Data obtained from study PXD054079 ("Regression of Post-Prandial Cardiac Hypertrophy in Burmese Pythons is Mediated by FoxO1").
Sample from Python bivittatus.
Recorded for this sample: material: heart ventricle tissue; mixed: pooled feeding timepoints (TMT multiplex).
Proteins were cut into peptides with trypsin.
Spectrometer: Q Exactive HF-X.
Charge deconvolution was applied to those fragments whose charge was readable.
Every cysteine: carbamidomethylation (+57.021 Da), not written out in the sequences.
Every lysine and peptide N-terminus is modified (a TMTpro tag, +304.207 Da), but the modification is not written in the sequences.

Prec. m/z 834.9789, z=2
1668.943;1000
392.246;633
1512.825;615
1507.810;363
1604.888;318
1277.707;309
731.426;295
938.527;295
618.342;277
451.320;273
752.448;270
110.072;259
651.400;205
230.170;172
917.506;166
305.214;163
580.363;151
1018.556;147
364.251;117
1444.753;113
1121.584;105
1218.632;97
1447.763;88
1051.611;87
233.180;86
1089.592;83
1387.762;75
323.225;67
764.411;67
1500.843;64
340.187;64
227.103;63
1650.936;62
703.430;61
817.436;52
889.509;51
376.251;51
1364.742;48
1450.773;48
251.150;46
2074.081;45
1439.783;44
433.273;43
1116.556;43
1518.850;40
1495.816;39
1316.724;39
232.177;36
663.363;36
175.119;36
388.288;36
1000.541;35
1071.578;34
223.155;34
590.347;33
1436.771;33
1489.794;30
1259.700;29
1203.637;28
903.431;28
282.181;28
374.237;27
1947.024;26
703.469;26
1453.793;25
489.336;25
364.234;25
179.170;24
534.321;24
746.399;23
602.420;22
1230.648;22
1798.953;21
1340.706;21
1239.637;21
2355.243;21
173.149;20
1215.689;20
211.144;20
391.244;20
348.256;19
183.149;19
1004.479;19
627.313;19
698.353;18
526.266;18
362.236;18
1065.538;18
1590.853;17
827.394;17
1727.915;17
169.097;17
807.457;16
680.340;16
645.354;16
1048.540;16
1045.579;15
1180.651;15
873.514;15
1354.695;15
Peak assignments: 305.21 [cleaved tag], 340.19 [PEI internal], 364.25 [a1+], 392.25 [b1+], 451.32 [y1+], 526.27 [PEIW internal], 580.36 [y2+], 590.35 [a3+], 618.34 [b3+], 627.31 [PEIWT internal], 651.40 [y3+], 698.35 [PEIWTA internal], 703.43 [a4+], 731.43 [b4+], 752.45 [y4+], 889.51 [a5+], 917.51 [b5+], 938.53 [y5+], 1000.54 [b6-H2O+], 1018.56 [b6+], 1051.61 [y6+], 1071.58 [b7-H2O+], 1089.59 [b7+], 1180.65 [y7+], 1218.63 [b8+], 1259.70 [y8-H2O+], 1277.71 [y8+], 1668.94 [precursor+]
Best match: SPEIWTAEK
Est. probability: 0.99
Also possible: none close
PTMs: only the fixed ones; Chemical formula: C64[13C]14H123N13[15N]4O22; Error: +3.2 ppm; Cleavages seen: 8 of 8; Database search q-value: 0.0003; Protein match: NADH dehydrogenase [ubiquinone] 1 alpha subcomplex assembly factor 4 (NDUFAF4, A0A9F2WHM4); Protein positions: 181-189; Species: Python bivittatus; Stretches of unproven order: none